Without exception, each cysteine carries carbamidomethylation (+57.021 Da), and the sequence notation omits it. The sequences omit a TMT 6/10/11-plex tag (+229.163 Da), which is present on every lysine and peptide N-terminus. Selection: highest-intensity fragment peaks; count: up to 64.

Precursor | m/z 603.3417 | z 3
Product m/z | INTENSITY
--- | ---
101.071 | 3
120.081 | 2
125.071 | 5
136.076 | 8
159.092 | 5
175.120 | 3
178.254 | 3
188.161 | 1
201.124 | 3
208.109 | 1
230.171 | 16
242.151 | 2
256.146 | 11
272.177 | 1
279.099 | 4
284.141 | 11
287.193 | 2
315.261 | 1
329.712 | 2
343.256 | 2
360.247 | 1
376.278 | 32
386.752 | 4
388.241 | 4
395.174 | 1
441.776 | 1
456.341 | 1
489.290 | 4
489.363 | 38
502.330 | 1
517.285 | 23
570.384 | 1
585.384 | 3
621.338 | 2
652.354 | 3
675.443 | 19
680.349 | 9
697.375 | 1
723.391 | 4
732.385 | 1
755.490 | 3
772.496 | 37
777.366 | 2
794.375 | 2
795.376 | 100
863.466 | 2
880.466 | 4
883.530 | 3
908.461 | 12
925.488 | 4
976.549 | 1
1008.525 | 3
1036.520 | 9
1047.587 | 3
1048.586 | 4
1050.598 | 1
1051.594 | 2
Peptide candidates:
* GTEYDLQPWLK, probability 99%
Modifications: only the fixed ones; Molecular formula: C79[13C]8H132N16[15N]2O23; Theoretical neutral mass: 1806.9922 Da; Error: +6.1 ppm; Cleavages seen: 10 of 10; Species: Desulfitobacterium hafniense; Neutral mass: 1807.003 Da
Interpreted peaks: 101.071 -> Imm-Q, 136.076 -> Imm-Y, 159.092 -> Imm-W, 230.171 -> tag ion, 242.151 -> int(LQ), 256.146 -> int(PW-CO), 279.099 -> int(YD), 284.141 -> int(PW), 287.193 -> b1, 329.712 -> y3-NH3²⁺, 360.247 -> a2, 376.278 -> y1, 386.752 -> y4²⁺, 388.241 -> b2, 489.290 -> a3, 489.363 -> y2, 517.285 -> b3, 652.354 -> a4, 675.443 -> y3, 680.349 -> b4, 772.496 -> y4, 777.366 -> b5-H2O, 795.376 -> b5, 880.466 -> a6, 883.530 -> y5-NH3, 908.461 -> b6, 1008.525 -> a7, 1036.520 -> b7

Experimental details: Organism(s): Desulfitobacterium hafniense DCB-2. Recorded for this sample: strain: DCB-2; material: cells; extract: OFF-Gel peptide fraction; fraction: 02. The digestion used trypsin. Which instrument and fragmentation? Orbitrap Fusion Lumos and HCD.